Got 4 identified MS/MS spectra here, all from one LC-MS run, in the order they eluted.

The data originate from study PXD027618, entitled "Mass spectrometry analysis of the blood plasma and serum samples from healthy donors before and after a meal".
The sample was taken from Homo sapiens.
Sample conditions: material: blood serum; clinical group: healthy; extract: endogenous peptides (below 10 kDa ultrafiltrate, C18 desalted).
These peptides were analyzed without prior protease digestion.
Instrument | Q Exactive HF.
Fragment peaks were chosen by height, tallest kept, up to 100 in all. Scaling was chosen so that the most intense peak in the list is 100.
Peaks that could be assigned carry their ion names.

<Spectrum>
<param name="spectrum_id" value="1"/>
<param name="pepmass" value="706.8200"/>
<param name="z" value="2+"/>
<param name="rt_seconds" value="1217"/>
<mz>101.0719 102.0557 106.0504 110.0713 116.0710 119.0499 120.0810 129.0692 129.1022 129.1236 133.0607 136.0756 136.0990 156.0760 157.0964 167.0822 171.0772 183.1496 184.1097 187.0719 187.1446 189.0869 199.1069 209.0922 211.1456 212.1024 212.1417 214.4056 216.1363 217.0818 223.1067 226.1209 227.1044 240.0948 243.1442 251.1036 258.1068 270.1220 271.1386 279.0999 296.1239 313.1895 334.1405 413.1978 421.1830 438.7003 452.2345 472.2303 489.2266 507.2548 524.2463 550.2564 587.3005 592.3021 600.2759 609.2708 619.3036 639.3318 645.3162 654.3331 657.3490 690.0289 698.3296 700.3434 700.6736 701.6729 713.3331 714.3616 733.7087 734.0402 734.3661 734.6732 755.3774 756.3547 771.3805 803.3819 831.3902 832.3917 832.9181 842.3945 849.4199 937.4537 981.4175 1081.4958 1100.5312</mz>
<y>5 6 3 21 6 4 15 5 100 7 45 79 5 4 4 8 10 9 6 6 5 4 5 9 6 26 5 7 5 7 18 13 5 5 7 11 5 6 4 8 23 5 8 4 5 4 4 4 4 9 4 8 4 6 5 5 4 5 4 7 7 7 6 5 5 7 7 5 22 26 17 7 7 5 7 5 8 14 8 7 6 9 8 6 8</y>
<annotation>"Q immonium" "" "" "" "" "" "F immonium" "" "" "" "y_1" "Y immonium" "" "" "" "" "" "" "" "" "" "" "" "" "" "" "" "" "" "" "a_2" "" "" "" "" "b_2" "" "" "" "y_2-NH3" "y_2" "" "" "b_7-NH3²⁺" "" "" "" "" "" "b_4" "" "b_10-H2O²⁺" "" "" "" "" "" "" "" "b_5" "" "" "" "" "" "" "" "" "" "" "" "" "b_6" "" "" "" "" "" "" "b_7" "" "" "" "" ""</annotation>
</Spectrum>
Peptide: YSKQFTSSTSYN (0.90)
Formula: C62H89N15O23
Theoretical neutral mass: 1411.6256 Da
Explained intensity: 29%
Bond coverage: 7 of 11
Organism: Homo sapiens

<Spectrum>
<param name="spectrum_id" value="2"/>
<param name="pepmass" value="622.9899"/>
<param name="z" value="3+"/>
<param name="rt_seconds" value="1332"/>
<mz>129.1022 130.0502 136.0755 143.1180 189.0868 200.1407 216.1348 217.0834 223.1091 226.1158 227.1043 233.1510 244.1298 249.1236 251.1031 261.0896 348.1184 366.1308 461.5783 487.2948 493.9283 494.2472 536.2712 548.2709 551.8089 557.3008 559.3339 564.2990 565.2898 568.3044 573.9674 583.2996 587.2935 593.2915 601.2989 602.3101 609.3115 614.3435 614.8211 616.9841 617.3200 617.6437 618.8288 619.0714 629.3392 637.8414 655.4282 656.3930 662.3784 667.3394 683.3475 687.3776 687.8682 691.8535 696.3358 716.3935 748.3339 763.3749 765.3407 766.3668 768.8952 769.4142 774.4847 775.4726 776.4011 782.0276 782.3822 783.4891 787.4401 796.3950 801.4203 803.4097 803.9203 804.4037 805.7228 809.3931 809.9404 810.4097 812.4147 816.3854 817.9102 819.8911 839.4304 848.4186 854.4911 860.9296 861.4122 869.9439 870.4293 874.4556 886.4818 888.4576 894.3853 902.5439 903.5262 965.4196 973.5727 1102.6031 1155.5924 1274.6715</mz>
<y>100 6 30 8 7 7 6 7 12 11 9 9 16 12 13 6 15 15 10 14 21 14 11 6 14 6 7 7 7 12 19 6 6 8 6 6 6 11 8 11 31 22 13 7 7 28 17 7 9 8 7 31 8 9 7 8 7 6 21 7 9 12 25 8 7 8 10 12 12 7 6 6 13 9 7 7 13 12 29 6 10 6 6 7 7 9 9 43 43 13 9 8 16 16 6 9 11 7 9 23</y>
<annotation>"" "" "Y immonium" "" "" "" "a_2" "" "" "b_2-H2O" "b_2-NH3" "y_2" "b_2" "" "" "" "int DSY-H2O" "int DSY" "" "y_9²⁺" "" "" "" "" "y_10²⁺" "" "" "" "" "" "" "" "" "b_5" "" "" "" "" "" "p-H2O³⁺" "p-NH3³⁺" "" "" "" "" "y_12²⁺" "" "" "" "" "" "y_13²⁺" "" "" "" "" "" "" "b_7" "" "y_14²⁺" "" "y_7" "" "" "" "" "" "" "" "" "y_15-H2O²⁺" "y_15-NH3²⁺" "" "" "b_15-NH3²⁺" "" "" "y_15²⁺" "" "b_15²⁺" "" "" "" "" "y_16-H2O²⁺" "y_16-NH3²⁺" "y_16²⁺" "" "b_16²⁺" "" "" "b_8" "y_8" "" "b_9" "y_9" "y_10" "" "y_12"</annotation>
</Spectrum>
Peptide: KDSYVGDEAQSKRGILT (0.99)
Formula: C79H131N23O29
Theoretical neutral mass: 1865.9483 Da
Explained intensity: 42%
Bond coverage: 11 of 16

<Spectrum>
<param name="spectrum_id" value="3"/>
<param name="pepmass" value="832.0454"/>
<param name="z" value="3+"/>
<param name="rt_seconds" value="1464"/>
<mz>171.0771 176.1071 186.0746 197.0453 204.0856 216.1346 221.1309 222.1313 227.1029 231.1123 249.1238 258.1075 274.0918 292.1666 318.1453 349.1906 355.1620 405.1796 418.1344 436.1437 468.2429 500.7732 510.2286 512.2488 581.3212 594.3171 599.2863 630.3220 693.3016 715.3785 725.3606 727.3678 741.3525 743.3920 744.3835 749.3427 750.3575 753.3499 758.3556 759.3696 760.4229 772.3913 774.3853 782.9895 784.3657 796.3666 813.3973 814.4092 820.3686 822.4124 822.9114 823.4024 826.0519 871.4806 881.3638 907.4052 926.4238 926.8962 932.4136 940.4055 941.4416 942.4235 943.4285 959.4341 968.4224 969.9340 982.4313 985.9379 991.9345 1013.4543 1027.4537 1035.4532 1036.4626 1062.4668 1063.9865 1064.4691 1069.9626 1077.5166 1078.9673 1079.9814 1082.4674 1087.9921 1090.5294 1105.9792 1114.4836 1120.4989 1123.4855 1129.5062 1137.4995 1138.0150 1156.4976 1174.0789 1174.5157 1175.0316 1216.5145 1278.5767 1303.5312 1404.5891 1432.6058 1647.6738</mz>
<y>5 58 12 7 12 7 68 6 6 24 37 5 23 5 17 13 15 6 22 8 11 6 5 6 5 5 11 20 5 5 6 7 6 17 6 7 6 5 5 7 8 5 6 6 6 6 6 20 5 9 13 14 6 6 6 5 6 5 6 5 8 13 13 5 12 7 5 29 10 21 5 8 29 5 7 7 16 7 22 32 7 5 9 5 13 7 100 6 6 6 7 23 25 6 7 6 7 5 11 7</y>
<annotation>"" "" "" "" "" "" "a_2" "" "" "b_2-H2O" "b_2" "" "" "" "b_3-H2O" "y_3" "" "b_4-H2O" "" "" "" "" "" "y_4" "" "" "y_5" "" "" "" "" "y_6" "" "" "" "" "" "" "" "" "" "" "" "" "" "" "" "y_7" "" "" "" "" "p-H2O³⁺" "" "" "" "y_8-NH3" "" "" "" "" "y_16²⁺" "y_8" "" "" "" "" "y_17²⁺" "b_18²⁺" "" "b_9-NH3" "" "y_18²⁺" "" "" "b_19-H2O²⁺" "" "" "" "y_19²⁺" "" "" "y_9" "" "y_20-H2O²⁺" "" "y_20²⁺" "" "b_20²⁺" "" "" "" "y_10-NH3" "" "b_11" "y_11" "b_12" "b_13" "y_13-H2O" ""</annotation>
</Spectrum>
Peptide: FTSSTSYNRGDSTFESKSYKMA (0.99)
Formula: C107H160N28O39S
Theoretical neutral mass: 2493.1118 Da
Explained intensity: 46%
Bond coverage: 15 of 21
Organism: Homo sapiens

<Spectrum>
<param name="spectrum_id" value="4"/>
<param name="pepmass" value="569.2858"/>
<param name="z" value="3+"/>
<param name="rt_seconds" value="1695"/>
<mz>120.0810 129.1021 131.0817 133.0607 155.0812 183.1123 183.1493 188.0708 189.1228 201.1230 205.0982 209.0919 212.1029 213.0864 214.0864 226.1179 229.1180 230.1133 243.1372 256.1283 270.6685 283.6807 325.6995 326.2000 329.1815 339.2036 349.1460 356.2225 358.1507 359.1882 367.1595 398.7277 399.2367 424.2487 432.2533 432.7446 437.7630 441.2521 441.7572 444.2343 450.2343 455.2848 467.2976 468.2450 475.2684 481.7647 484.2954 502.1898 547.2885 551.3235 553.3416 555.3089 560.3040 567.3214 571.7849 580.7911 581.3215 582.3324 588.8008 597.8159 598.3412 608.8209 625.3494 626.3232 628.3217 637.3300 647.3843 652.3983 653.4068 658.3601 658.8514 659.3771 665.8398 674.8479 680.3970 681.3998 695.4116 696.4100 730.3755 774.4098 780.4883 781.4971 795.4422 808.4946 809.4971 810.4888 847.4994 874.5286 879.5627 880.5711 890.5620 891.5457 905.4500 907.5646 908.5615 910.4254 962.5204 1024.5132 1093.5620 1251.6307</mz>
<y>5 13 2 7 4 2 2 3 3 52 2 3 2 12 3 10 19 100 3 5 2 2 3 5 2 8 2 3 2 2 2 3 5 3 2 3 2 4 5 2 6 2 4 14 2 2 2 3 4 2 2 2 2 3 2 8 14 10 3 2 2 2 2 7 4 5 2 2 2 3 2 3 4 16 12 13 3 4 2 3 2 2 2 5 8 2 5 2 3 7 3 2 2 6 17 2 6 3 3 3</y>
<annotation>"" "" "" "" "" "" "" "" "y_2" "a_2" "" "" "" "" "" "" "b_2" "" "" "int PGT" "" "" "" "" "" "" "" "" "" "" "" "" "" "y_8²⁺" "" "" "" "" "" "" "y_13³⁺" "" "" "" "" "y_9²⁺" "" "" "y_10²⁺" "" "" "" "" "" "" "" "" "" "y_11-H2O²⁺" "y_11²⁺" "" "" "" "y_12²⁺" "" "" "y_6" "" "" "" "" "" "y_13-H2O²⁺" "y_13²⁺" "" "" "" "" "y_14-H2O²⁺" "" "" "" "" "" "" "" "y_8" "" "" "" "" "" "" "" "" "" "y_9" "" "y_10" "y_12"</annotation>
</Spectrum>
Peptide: DLEPGTMDSIRSSKLG (0.99)
Formula: C70H120N20O27S
Theoretical neutral mass: 1704.8352 Da
Explained intensity: 25%
Bond coverage: 9 of 15
Organism: Homo sapiens